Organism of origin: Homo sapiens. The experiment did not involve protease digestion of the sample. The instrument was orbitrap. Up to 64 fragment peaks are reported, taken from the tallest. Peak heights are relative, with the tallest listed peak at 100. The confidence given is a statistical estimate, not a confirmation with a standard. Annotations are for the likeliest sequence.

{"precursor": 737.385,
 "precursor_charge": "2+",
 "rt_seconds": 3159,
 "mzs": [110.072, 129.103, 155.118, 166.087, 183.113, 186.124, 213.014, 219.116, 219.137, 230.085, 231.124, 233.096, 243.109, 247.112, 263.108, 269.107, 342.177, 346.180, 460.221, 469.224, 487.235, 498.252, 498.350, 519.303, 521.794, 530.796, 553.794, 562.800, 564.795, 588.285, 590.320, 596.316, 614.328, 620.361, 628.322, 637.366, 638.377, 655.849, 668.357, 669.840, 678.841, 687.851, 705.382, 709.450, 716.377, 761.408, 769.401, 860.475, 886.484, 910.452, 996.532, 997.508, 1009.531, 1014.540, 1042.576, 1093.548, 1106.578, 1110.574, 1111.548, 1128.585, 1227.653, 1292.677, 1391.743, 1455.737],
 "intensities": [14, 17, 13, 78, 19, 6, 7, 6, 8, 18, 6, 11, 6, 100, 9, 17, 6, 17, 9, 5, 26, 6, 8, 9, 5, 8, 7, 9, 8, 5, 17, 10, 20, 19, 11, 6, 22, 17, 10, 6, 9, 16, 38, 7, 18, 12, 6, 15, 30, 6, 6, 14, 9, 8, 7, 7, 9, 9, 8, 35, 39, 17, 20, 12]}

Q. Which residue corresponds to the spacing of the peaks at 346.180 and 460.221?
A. A residue mass of 114.043, that of asparagine (N), matches the observed gap of 114.041.

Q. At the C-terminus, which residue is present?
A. Residue: valine (V).

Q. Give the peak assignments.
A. y2+ = 219.137 | y4+ = 487.235 | y6+ = 716.377 | y8+ = 886.484 | y9+ = 1014.540 | y10+ = 1128.585 | y10++ = 564.795 | y11+ = 1227.653 | y11++ = 614.328 | y12++ = 687.851 | b2+ = 247.112 | b3+ = 346.180 | b4+ = 460.221 | b5+ = 588.285 | b10++ = 562.800 | b11++ = 628.322 | b12++ = 678.841 | y4-H2O+ = 469.224 | y9-H2O+ = 996.532 | y9-NH3+ = 997.508 | y10-H2O+ = 1110.574 | y10-NH3+ = 1111.548 | y12-CH4SO++ = 655.849 | b2-CH4SO+ = 183.113 | b10-H2O+ = 1106.578 | b10-H2O++ = 553.794 | b12-CH4SO+ = 1292.677 | b12-H2O++ = 669.840 | a2+ = 219.116 | precursor-CH4SO++ = 705.382 | int. MT = 233.096 | int. NQ = 243.109 | int. HM = 269.107 | int. VNQ = 342.177 | int. TKHM = 498.252 | imm. H = 110.072

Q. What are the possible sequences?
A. VM[+15.9949]VNQGLTKHMTV
Probability correct: 99%

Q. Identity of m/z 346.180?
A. m/z 346.180 corresponds to b3+, i.e. the first 3 residues (VMV), charge 1+.